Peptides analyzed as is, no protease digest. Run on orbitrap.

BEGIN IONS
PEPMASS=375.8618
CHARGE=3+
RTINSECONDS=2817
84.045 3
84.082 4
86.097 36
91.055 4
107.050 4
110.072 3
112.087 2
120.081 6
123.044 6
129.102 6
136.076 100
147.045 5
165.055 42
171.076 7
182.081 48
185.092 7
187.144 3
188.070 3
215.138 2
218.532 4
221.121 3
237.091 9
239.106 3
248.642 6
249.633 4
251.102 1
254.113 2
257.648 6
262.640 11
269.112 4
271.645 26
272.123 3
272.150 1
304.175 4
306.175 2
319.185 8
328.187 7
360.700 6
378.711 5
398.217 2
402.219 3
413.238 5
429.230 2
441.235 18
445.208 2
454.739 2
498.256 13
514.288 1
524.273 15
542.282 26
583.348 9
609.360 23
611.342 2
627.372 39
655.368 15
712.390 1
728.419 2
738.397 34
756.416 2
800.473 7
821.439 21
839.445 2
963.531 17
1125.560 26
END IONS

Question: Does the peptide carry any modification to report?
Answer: No reportable modification.

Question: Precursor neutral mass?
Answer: (m/z − 1.00728) × 3 = 1124.564 Da.

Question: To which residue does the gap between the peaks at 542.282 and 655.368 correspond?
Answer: The peaks are 113.086 apart, matching leucine or isoleucine (L/I) with residue mass 113.084.

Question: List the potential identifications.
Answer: RFHTITTSY
Certainty: near certain

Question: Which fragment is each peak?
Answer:
immonium L/I: 86.097
immonium H: 110.072
immonium R-NH3: 112.087
immonium F: 120.081
immonium Y: 136.076
y1: 182.081
int. TI-CO: 187.144
int. TI: 215.138
b3^2: 221.121
y2-H2O: 251.102
b4-H2O^2: 262.640
y2: 269.112
b4^2: 271.645
b2: 304.175
b5-H2O^2: 319.185
b5^2: 328.187
b6^2: 378.711
a3: 413.238
b7^2: 429.230
b3: 441.235
a4: 514.288
b4-H2O: 524.273
b4: 542.282
a5: 627.372
b5: 655.368
a6: 728.419
b6-H2O: 738.397
b6: 756.416
b7-H2O: 839.445
prec: 1125.560

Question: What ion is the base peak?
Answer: The identity of the m/z 136.076 peak is immonium Y: the immonium ion of tyrosine.

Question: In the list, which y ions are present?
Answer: y1 and y2.

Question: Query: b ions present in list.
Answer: b2, b3, b4, b5, b6 and b7.